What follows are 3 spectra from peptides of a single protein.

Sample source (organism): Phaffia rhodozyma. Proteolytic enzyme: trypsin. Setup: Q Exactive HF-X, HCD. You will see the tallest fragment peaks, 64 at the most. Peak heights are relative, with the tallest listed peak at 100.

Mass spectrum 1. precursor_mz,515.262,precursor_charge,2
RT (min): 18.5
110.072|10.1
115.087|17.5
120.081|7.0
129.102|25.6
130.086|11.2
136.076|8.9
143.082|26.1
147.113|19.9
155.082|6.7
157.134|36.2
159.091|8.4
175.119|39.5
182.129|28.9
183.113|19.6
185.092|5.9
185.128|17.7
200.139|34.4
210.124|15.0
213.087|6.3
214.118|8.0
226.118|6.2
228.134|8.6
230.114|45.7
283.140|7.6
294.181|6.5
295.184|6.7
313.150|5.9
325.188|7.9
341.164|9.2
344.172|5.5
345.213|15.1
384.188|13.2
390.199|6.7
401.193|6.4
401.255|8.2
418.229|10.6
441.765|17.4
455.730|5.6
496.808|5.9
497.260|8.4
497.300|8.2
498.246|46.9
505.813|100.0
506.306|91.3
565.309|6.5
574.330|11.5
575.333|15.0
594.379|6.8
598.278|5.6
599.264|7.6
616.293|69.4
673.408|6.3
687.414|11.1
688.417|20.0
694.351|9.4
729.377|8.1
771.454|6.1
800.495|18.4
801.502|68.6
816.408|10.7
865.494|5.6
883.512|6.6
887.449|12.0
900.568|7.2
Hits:
#1 AAASLPENEK (90%)
Assigned peaks: 616.29 y5 | 143.08 b2 | 129.10 y1-18 | 147.11 y1 | 115.09 a2 | 887.45 y8 | 130.09 y1-17 | 816.41 y7 | 729.38 y6 | 214.12 b3 | 599.26 y5-17 | 283.14 b4-18 | 390.20 y3 | 598.28 y5-18
Likely also present: QVLIRPSSK [z=2] - 228.13 b2 | 418.23 y4 | 574.33 y5 | 687.41 y6 | 800.50 y7

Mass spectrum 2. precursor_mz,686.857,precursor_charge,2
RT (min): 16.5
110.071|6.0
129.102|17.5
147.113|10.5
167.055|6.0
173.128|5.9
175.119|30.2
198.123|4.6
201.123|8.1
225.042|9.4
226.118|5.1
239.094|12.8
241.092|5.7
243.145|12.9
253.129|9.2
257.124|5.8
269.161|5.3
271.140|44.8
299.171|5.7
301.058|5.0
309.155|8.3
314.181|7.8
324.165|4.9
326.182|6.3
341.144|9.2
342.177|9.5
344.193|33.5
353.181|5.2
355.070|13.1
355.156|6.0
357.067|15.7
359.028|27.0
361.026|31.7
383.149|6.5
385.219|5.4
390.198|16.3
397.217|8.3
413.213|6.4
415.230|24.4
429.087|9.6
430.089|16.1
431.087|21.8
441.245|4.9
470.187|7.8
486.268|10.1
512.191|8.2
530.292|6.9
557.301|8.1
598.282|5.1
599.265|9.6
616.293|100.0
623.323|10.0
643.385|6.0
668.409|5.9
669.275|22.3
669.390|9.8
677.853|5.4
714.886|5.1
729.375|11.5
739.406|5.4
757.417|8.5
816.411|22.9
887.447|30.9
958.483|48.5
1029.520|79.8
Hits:
#1 TK[GG]AAASLPENEK (99%)
Assigned peaks: 616.29 y5 | 1029.52 y10 | 958.48 y9 | 344.19 b2 | 887.45 y8 | 415.23 b3 | 816.41 y7 | 129.10 y1-18 | 390.20 y3 | 729.38 y6 | 147.11 y1 | 486.27 b4 | 599.27 y5-17 | 341.14 internal PEN | 757.42 b7 | 397.22 b3-18 | 201.12 internal SL | 557.30 b5 | 314.18 internal K[GG]A | 470.19 internal PENE | 326.18 b2-18 | 173.13 internal SL-28 | 739.41 b7-18 | 385.22 internal K[GG]AA | 677.85 prec-18^2 | 598.28 y5-18

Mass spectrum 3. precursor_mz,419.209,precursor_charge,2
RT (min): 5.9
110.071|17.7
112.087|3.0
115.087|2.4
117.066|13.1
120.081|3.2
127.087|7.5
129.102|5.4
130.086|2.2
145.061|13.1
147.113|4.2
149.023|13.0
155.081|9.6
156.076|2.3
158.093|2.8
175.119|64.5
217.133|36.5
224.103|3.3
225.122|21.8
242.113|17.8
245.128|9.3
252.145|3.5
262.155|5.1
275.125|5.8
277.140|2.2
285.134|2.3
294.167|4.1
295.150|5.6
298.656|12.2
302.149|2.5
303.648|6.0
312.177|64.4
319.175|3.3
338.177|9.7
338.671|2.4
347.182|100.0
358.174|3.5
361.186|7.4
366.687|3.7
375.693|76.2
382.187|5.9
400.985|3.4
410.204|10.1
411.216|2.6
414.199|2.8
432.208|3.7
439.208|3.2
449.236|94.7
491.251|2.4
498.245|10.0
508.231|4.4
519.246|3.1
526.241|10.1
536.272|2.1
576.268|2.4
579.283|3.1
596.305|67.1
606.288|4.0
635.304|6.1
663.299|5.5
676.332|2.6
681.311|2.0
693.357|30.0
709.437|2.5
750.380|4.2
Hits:
#1 SGPFHHR (99%)
Assigned peaks: 347.18 y5^2 | 449.24 y3 | 375.69 y6^2 | 596.31 y4 | 175.12 y1 | 312.18 y2 | 217.13 internal PF-28 | 693.36 y5 | 242.11 b3 | 110.07 immonium H | 117.07 a2 | 145.06 b2 | 298.66 y4^2 | 526.24 b5 | 410.20 prec-18^2 | 498.25 a5 | 155.08 internal GP | 245.13 internal PF | 127.09 internal GP-28 | 635.30 a6 | 382.19 internal PFH | 275.13 internal HH | 295.15 y2-17 | 663.30 b6 | 508.23 b5-18 | 750.38 y6 | 294.17 y2-18 | 432.21 y3-17 | 224.10 b3-18 | 120.08 immonium F | 439.21 internal GPFH | 519.25 internal PFHH | 579.28 y4-17 | 112.09 immonium R-17 | 158.09 y1-17 | 676.33 y5-17 | 302.15 internal GPF | 338.67 y5-17^2 | 285.13 internal FH

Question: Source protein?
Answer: Ribosomal protein L13A (rpL13A, Q9C1U7).

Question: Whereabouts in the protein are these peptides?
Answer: SGPFHHR (71-77), TKAAASLPENEK (182-193), AAASLPENEK (184-193).

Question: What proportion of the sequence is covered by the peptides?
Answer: Sequence coverage: 19/199 residues, 10%.